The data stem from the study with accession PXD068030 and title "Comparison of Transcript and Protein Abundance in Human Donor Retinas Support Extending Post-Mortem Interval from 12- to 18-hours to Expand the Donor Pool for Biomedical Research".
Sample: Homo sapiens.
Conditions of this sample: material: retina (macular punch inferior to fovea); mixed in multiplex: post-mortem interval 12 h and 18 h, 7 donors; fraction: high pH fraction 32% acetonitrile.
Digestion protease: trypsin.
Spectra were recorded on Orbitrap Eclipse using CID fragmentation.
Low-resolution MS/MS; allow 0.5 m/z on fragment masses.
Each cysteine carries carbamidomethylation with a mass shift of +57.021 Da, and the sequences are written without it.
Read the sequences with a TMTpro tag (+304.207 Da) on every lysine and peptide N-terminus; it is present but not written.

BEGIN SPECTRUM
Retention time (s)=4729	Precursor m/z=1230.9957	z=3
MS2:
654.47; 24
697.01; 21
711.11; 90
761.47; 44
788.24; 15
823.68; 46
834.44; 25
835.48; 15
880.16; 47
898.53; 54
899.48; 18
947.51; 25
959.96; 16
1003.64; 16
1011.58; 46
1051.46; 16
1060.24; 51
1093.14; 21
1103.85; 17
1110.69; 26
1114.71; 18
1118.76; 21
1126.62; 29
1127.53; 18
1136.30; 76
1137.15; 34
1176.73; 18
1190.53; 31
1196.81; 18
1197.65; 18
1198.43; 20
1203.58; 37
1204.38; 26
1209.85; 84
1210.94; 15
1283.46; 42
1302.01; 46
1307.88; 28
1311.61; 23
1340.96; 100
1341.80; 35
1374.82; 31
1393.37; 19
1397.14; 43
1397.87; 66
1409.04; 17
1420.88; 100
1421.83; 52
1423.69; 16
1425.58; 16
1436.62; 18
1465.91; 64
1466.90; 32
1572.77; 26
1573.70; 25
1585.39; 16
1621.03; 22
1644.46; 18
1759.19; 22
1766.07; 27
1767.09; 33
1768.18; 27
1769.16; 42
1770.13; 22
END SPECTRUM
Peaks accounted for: 654.47 b6++, 711.11 b7++, 761.47 b4+, 788.24 b9++, 823.68 b10++, 834.44 y14-H2O++, 880.16 b11++, 898.53 y6+, 899.48 y6+ isotope, 959.96 b12++, 1003.64 b13++, 1011.58 y7+, 1060.24 b14++, 1110.69 b15++, 1126.62 y8+, 1127.53 y8+ isotope, 1136.30 y20++, 1190.53 b16++, 1197.65 y9+, 1283.46 b19++, 1307.88 b6+, 1311.61 y11+, 1340.96 b20++, 1397.14 b21++, 1409.04 y22++, 1420.88 b7+, 1421.83 b7+ isotope, 1425.58 b22++, 1465.91 y23++, 1572.77 y13+, 1573.70 y13+ isotope, 1585.39 b25++, 1621.03 b26++, 1644.46 y26++, 1759.19 b11+
Suggested sequence: VLEDNKLPGAICSLTCGGADIGTAM(ox)AK [0.99]
PTMs: oxidation on M25; Precursor error: +1.1 ppm; From protein: Alpha-aminoadipic semialdehyde dehydrogenase (ALDH7A1, P49419); Neutral mass: 3689.965 Da; Order not shown by the fragments: L2-D4, P8-G9, T23-M25